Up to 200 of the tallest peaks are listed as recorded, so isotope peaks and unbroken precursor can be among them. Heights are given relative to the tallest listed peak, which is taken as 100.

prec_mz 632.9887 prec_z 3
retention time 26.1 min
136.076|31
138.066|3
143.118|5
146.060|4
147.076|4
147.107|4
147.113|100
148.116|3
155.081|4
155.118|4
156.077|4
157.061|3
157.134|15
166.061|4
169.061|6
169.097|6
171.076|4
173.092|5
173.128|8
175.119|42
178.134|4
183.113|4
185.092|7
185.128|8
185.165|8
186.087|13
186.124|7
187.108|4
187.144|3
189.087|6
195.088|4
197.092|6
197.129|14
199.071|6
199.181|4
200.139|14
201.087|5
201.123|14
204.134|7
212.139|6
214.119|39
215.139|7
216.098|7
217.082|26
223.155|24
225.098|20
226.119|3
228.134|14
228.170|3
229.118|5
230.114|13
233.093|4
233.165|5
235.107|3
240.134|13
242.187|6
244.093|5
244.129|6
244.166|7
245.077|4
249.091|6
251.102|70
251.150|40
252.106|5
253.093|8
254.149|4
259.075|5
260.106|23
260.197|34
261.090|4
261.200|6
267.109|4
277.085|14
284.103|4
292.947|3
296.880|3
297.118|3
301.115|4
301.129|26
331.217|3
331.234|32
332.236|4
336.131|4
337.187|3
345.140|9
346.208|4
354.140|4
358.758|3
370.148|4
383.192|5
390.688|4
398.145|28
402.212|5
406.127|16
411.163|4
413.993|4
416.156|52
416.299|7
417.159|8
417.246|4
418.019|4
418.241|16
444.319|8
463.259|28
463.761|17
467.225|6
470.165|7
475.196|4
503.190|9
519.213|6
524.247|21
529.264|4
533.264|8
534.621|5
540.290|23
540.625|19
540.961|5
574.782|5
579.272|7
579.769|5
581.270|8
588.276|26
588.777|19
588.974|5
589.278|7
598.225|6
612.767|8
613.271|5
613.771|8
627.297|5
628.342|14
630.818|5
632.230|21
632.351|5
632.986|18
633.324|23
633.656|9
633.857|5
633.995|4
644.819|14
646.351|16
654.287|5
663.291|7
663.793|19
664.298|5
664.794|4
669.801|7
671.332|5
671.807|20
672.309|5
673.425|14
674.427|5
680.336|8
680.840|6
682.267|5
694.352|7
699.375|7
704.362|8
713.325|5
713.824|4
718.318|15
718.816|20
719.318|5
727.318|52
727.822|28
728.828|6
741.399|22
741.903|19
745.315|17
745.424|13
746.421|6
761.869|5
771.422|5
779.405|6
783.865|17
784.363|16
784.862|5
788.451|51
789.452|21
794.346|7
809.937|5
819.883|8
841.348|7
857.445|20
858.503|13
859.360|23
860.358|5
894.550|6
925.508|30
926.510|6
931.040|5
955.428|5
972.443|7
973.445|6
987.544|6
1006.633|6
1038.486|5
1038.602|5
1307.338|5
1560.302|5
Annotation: 147.113 y1+ +K, 260.197 y2+ +I, 331.234 y3+ +A, 444.319 y4+ +I, 673.425 y6+ +TQ, 788.451 y7+ +D, 925.508 y8+ +H, 463.259 y8++, 1038.602 y9+ +L, 741.399 y13++, 809.937 y14++ +H, 540.290 y14+++, 416.156 b3+ +DYH, 503.190 b4+ +S, 745.315 b6+ +EL, 859.360 b7+ +N, 972.443 b8+ +L, 612.767 b10++ +HD, 663.291 b11++ +T, 727.318 b12++ +Q, 783.865 b13++ +I, 242.187 y2-H2O+, 771.422 y7-NH3+, 261.090 b2-H2O+, 398.145 b3-H2O+, 841.348 b7-H2O+, 654.287 b11-H2O++, 718.318 b12-H2O++, 251.102 a2+, 475.196 a4+, 632.986 precursor+++, 157.134 int. IA-CO, 185.128 int. IA, 189.087 int. SE-CO, 199.071 int. SE-H2O, 200.139 int. LN-CO, 217.082 int. SE, 223.155 int. LH-CO, 225.098 int. HS, 228.134 int. LN, 230.114 int. TQ, 251.150 int. LH, 253.093 int. HD, 301.129 int. YH, 336.131 int. HSE-H2O, 345.140 int. DTQ, 354.140 int. HSE, 467.225 int. HSEL, 136.076 immonium Y, 148.116 y1+ isotope, 252.106 a2+ isotope, 261.200 y2+ isotope, 332.236 y3+ isotope, 417.159 b3+ isotope, 463.761 y8++ isotope, 540.625 y14+++ isotope, 540.961 y14+++ 2nd isotope, 613.271 b10++ isotope, 613.771 b10++ 2nd isotope, 633.324 precursor+++ isotope, 633.656 precursor+++ 2nd isotope, 633.995 precursor+++ 3rd isotope, 674.427 y6+ isotope, 718.816 b12-H2O++ isotope, 719.318 b12-H2O++ 2nd isotope, 727.822 b12++ isotope, 741.903 y13++ isotope, 784.363 b13++ isotope, 784.862 b13++ 2nd isotope, 789.452 y7+ isotope, 860.358 b7+ isotope, 926.510 y8+ isotope, 973.445 b8+ isotope
First choice: DYHSELNLHDTQIAIK (prob. 99%)
PTMs: none
Calculated monoisotopic mass: 1895.9377 Da
Intensity explained: 56%
Bonds covered: 13 of 15
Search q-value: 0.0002
Order not fixed by the main ion series: D1-Y2, E5-L6
Likely co-fragmented peptide: M(+15.99)EELVLDSGVR (2+), giving 175.119 y1+, 277.085 b2+, 406.127 b3+, 418.241 y4+, 519.213 b4+, 533.264 y5+, 646.351 y6+, 745.424 y7+, 858.503 y8+, 987.544 y9+

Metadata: The sample originates from Roseburia intestinalis L1-82. The study asks how the gut Firmicute Roseburia intestinalis degrades dietary β-mannans. Cultures grown on YCFA with glucose or acetylated galactoglucomannan (AcGGM) as sole carbon source were compared by label-free proteomics of gel-fractionated proteins. Sample conditions: strain: L1-82; genome: PRJNA30005; medium: YCFA with 0.5% acetylated galactoglucomannan; time: mid-exponential phase. Cleaved with trypsin. The mass spectrometer used was Q Exactive, with HCD as the fragmentation method.